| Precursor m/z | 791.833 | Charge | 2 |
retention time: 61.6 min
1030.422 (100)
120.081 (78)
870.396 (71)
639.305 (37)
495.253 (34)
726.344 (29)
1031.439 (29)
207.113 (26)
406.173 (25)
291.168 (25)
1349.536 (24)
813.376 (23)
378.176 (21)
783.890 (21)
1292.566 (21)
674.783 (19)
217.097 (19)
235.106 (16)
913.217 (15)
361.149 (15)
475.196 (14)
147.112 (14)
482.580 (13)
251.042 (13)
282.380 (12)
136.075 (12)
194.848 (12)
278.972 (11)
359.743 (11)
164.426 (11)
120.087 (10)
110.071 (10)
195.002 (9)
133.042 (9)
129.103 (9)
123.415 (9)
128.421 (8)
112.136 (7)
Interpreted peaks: imm(F) = 120.08, y1-18 = 129.10, imm(C(cam)) = 133.04, y1 = 147.11, a2 = 207.11, b2-18 = 217.10, b2 = 235.11, y3 = 291.17, a5 = 378.18, b5 = 406.17, y5 = 495.25, y7 = 639.31, y15^2+ = 674.78, y8 = 726.34, y9 = 813.38, y10 = 870.40, y11 = 1030.42, b15 = 1349.54
Call: FSGGGFC(+57.02)GSSGSGFGSK (prob. 99%)
Chemical formula: C67H95N19O24S; Calculated mass: 1581.6518 Da; Share of listed intensity explained: 69%; Bonds covered: 11 of 16; Protein match: Keratin, type II cytoskeletal 1 (Krt1, P04104); Precursor neutral mass: 1581.651 Da; Order not shown by the fragments: F1-S2, G11-S12, G13-F14

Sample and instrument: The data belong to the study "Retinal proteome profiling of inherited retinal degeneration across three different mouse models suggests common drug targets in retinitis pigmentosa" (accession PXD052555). Species sampled: Mus musculus. Frozen retinas ground in liquid nitrogen, lysed in SDC buffer, reduced with TCEP, alkylated with chloroacetamide, digested with Lys-C and trypsin, desalted on C18; label-free DDA LC-MS/MS on Q Exactive, MaxQuant/MaxLFQ quantification. The sample: material: retina; genotype: Pde6b rd10 homozygous; health: retinitis pigmentosa model; time: postnatal day 38; setting: dark rearing to postnatal day 28, then cyclic light rearing for 9 days; sex: male. Proteins were digested with trypsin. The measurements used Q Exactive as the mass spectrometer and HCD for fragmentation.